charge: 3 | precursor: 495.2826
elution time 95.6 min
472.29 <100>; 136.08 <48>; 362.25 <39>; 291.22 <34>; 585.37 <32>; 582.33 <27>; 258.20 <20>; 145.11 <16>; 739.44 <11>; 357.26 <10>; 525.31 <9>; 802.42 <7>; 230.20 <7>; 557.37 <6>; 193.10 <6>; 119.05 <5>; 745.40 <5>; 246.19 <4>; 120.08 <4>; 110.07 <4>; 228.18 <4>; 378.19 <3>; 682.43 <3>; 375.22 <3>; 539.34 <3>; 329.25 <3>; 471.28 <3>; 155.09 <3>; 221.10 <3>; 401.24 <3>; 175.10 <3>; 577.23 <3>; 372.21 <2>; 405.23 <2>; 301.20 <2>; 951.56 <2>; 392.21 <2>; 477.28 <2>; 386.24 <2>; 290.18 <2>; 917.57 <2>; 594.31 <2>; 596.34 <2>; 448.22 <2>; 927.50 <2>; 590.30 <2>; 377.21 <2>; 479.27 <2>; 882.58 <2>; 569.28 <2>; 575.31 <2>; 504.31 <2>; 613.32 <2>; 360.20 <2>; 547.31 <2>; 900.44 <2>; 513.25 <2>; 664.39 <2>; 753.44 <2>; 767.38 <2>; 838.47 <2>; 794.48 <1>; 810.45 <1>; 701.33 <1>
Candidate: [+144.1021]-LVDLPGYGYAK[+144.1021]
Posterior probability: 0.99
Elemental formula: C65[13C]6H110N14[15N]2O18
Calculated mass: 1482.8326 Da
Matched intensity: 74%
Bond coverage: 10 of 10
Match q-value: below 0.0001
Source protein: Probable GTP-binding protein EngB (engB, A0A179BNT1)
Species: Acidithiobacillus ferrooxidans
Fragment matches: 291.22 -> y1, 362.25 -> y2, 525.31 -> y3, 582.33 -> y4, 745.40 -> y5, 802.42 -> y6, 258.20 -> b1, 357.26 -> b2, 472.29 -> b3, 585.37 -> b4, 682.43 -> b5, 739.44 -> b6, 230.20 -> a1, 136.08 -> Imm-Y, 145.11 -> tag ion

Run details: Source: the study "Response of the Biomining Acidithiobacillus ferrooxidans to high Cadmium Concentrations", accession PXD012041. Sample from Acidithiobacillus ferrooxidans ATCC 53993. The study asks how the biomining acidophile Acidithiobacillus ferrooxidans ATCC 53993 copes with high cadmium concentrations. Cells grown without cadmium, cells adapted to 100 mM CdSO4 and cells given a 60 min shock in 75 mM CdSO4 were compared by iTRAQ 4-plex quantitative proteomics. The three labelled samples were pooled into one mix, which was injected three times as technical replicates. Sample details: strain: ATCC 53993; material: cells; itraq mix: control (114), adapted to 100 mM CdSO4 (115), 60 min shock in 75 mM CdSO4 (116). The protease here was trypsin. Instrument | TripleTOF 5600.